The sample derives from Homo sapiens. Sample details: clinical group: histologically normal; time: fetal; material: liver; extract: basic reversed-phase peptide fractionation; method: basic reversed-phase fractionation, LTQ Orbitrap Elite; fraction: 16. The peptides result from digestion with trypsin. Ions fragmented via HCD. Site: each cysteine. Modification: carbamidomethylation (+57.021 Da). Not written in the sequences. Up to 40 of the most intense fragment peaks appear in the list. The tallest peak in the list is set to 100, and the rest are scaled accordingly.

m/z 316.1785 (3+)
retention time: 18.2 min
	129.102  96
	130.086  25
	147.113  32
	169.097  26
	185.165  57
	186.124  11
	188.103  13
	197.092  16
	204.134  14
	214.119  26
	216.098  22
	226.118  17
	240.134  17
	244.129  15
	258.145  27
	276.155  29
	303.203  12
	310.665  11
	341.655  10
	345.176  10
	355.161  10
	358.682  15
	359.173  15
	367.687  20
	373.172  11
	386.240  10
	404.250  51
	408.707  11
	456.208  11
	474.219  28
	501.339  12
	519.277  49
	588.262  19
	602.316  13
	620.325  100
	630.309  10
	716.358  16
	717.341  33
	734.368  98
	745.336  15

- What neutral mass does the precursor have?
  Computed: 945.514 Da. Method: (m/z − 1.00728) × 3.

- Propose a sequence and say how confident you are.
  LVNTDKEK
How sure: 99%
Runners-up: nothing close

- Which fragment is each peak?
  147.113 [y1], 276.155 [y2], 404.250 [y3], 519.277 [y4], 620.325 [y5], 310.665 [y5^2], 734.368 [y6], 367.687 [y6^2], 129.102 [y1-H2O], 130.086 [y1-NH3], 258.145 [y2-H2O], 386.240 [y3-H2O], 602.316 [y5-H2O], 716.358 [y6-H2O], 717.341 [y6-NH3], 358.682 [y6-H2O^2], 359.173 [y6-NH3^2], 408.707 [y7-NH3^2], 185.165 [a2], 186.124 [VN-CO internal], 188.103 [NT-CO internal], 214.119 [VN internal], 216.098 [NT internal], 244.129 [DK internal], 345.176 [TDK internal], 355.161 [DKE-H2O internal], 373.172 [DKE internal], 474.219 [TDKE internal]

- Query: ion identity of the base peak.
  At m/z 620.325 the ion is y5, which denotes the last 5 residues (TDKEK), charge 1+.

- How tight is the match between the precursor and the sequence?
  The theoretical m/z is 316.1783, which gives an error of +0.6 ppm.